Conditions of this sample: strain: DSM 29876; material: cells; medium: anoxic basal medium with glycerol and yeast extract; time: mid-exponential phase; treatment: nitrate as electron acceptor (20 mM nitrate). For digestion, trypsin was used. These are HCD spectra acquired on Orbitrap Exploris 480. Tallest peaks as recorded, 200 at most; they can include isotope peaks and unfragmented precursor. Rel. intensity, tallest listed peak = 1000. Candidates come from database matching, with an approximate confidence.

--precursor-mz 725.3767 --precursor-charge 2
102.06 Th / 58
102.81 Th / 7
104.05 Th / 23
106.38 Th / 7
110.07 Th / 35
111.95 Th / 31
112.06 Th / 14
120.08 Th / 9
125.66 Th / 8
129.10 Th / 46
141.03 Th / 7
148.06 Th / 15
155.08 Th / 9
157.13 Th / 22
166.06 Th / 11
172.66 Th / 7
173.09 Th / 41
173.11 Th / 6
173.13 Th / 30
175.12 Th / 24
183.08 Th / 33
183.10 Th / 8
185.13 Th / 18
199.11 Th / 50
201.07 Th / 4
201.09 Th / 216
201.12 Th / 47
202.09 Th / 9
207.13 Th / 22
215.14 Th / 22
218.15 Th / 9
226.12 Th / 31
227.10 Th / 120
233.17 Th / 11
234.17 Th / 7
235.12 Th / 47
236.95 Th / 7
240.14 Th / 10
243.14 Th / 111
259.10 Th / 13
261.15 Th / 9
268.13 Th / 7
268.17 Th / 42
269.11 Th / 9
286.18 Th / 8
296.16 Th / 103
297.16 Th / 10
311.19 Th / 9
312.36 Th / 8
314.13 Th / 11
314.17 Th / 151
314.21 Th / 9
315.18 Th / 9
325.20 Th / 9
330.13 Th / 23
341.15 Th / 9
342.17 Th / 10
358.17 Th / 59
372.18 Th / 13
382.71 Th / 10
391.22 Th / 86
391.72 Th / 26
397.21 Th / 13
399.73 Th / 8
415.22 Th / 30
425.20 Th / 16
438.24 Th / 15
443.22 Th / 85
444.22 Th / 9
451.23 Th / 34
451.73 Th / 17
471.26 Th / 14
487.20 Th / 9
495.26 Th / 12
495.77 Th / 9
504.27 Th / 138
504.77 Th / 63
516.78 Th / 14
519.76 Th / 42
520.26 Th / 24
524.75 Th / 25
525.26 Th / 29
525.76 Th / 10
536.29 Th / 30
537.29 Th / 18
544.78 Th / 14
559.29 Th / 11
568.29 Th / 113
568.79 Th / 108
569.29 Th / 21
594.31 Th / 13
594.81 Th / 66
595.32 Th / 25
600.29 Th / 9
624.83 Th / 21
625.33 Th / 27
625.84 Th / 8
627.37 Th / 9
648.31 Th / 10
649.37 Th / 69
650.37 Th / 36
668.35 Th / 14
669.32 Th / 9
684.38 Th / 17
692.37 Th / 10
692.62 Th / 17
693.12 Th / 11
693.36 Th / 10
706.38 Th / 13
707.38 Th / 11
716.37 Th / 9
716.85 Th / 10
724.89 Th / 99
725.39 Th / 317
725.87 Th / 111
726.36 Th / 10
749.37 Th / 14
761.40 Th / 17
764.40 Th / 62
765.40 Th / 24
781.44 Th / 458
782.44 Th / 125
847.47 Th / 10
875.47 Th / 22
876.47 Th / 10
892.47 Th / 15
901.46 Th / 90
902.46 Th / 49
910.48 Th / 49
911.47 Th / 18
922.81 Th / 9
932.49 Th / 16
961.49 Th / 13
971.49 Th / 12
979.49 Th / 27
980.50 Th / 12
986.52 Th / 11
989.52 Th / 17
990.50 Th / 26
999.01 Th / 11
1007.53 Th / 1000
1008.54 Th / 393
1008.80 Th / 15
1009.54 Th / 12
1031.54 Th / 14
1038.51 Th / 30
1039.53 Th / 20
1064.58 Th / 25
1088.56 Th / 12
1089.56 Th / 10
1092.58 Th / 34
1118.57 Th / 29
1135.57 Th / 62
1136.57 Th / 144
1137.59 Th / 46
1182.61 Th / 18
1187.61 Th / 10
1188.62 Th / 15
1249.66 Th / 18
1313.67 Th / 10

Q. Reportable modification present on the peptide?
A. No, nothing to report.

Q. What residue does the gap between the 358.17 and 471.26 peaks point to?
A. Between the peaks lies a gap of 113.09, matching leucine or isoleucine (L/I), for which the residue mass is 113.08.

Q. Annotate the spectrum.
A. 102.06 -> a1, 155.08 -> PG internal, 157.13 -> AL-CO internal, 173.09 -> a2, 183.08 -> b2-H2O, 185.13 -> AL internal, 199.11 -> EP-CO internal, 201.09 -> b2, 202.09 -> b2 13C, 215.14 -> LE-CO internal, 226.12 -> PQ internal, 227.10 -> EP internal, 243.14 -> LE internal, 286.18 -> a3, 296.16 -> b3-H2O, 311.19 -> PGR internal, 314.17 -> b3, 315.18 -> b3 13C, 341.15 -> y4-NH3, 358.17 -> y4, 382.71 -> y8-NH3 2+, 391.22 -> y8 2+, 391.72 -> y8 2+ 13C, 415.22 -> a4, 425.20 -> b4-H2O, 443.22 -> b4, 444.22 -> b4 13C, 471.26 -> y5, 495.26 -> y10-H2O 2+, 495.77 -> y10-H2O 2+ 13C, 504.27 -> y10 2+, 504.77 -> y10 2+ 13C, 625.33 -> y12 2+, 627.37 -> y6, 684.38 -> y7, 716.37 -> prec-H2O 2+, 764.40 -> y8-NH3, 765.40 -> y8-NH3 13C, 781.44 -> y8, 782.44 -> y8 13C, 892.47 -> y9-H2O, 910.48 -> y9, 979.49 -> b9, 980.50 -> b9 13C, 989.52 -> y10-H2O, 990.50 -> y10-NH3, 1007.53 -> y10, 1008.54 -> y10 13C, 1009.54 -> y10 13C2, 1064.58 -> a10, 1092.58 -> b10, 1118.57 -> y11-H2O, 1136.57 -> y11, 1249.66 -> y12

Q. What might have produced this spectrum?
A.
#1 EALEPEPGRLPQGG, 99%

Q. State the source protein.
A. Acylase ACY 1 (DEACI_1130, A0A8S0XVS0), residues 341 to 354.

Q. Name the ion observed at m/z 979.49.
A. m/z: 979.49 | Ion: b9 | Description: the first 9 residues (EALEPEPGR), charge 1+